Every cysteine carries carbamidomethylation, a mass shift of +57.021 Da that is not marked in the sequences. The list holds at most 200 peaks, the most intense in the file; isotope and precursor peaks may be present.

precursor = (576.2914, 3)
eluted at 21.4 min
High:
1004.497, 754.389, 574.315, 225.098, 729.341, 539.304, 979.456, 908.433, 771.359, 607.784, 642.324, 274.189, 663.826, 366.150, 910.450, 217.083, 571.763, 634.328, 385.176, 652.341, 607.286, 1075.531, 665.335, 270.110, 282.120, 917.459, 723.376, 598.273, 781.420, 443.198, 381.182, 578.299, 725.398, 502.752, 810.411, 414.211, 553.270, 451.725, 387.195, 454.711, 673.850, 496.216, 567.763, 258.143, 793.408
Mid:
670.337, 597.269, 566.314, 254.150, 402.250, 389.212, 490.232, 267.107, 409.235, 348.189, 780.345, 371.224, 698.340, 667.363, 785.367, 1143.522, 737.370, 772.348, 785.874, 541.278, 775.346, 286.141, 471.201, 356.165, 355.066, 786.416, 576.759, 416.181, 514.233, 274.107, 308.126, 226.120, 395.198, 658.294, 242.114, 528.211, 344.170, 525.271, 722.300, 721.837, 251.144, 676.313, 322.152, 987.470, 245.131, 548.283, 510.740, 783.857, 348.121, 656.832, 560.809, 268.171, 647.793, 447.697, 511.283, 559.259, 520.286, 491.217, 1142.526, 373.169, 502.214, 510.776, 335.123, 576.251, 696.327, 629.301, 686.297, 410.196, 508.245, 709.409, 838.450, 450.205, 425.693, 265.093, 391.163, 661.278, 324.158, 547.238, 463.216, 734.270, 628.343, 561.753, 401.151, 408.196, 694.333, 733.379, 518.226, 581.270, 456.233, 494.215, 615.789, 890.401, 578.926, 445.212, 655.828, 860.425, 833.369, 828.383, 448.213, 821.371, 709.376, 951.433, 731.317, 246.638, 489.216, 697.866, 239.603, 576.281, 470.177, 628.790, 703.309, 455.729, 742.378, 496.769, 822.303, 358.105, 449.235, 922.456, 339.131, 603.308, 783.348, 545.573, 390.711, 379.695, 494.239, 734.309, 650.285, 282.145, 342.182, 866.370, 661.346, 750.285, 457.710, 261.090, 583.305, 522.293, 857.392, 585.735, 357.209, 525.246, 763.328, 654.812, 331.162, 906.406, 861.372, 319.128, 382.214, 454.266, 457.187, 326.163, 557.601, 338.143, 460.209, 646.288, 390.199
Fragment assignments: [(402.25, "y3 +LNR"), (539.30, "y4 +H"), (667.36, "y5 +Q"), (754.39, "y6 +S"), (917.46, "y7 +Y"), (1004.50, "y8 +S"), (502.75, "y8(2+)"), (1075.53, "y9 +A"), (673.85, "y12(2+) +ATV"), (225.10, "b2 +SH"), (282.12, "b3 +G"), (381.18, "b4 +V"), (553.27, "b6 +AT"), (652.34, "b7 +V"), (723.38, "b8 +A"), (810.41, "b9 +S"), (737.37, "y6-17"), (987.47, "y8-17"), (494.24, "y8-17(2+)"), (665.34, "y12-17(2+)"), (634.33, "b7-18"), (654.81, "b13-17(2+)"), (258.14, "internal-VAS")]
Putative peptide: SHGVATVASYSQHLNR
Est. probability: 99%
Other contenders: none in contention
Mods: none
Matched intensity: 19%
Backbone bonds with an ion: 11 of 15
Neutral mass: 1725.852 Da
Residues the ladder does not order: S1-H2, A5-T6, L14-R16

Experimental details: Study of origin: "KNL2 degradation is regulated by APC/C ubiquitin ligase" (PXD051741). Derived from Arabidopsis thaliana. Protease used: trypsin. Spectra were acquired on maXis.